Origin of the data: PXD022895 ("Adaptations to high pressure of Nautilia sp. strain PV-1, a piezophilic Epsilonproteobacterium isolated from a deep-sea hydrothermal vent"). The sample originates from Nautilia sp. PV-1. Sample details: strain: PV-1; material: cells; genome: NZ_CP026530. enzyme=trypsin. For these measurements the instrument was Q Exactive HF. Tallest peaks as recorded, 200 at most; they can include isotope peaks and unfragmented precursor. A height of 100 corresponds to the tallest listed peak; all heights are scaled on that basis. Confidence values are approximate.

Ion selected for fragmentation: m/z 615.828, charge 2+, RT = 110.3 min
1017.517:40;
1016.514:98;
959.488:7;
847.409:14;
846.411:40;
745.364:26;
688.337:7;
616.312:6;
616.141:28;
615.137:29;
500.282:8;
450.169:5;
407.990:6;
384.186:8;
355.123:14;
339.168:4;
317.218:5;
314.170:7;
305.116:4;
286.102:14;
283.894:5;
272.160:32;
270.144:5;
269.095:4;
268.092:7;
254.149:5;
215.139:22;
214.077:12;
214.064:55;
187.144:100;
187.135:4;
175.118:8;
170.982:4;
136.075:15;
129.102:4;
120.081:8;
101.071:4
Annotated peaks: 175.118 -> y1 +R; 688.337 -> y5; 745.364 -> y6 +G; 846.411 -> y7 +T; 959.488 -> y8 +L; 1016.514 -> y9 +G; 215.139 -> b2 +TI; 272.160 -> b3 +G; 384.186 -> y3-NH3; 254.149 -> b3-H2O; 187.144 -> a2; 847.409 -> y7 isotope; 1017.517 -> y9 isotope
Candidate sequences:
#1 TIGLTGWTPER (confidence 99%)
PTMs: none
Molecular formula: C55H87N15O17
Bonds covered: 6 of 10
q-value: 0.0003
Source protein: Formate dehydrogenase subunit A (NAMH_1307, B9L5R2)
Residues: 397-407
Stretches of unproven order: T1-I2, W7-E10